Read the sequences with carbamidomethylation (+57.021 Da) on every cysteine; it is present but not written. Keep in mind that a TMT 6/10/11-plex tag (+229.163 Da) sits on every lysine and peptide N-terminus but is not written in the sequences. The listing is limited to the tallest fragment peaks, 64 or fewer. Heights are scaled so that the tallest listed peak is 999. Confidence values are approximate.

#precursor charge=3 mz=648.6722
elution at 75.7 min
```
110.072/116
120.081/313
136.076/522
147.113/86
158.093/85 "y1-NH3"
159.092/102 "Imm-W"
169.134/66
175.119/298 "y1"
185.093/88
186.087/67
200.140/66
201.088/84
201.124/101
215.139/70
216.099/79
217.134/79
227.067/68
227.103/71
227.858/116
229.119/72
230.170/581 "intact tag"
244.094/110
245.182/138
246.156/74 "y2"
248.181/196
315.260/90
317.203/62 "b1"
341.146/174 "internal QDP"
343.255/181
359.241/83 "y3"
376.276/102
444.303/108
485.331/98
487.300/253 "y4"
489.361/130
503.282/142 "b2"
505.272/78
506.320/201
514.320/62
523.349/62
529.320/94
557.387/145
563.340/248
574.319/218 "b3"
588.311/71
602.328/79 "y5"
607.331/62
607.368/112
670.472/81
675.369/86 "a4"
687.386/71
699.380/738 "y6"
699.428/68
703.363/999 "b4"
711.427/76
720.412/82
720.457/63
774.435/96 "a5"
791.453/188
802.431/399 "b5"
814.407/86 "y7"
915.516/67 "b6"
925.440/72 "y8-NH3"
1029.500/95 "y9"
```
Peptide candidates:
- SWAEVLSQDPDQIAR, high, 99%
Chemical formula: C82[13C]4H135N22[15N]O28
Bond coverage: 13 of 14
Order not fixed by the main ion series: S7-Q8

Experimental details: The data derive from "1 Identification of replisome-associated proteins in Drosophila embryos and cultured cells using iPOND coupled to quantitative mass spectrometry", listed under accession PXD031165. organism=Drosophila melanogaster. The sample: extract: iPOND streptavidin pull-down of EdU-labelled nascent chromatin; multiplexed conditions: EdU pulse and thymidine chase replicates. Cleavage enzyme: trypsin. MS/MS fragmentation: HCD.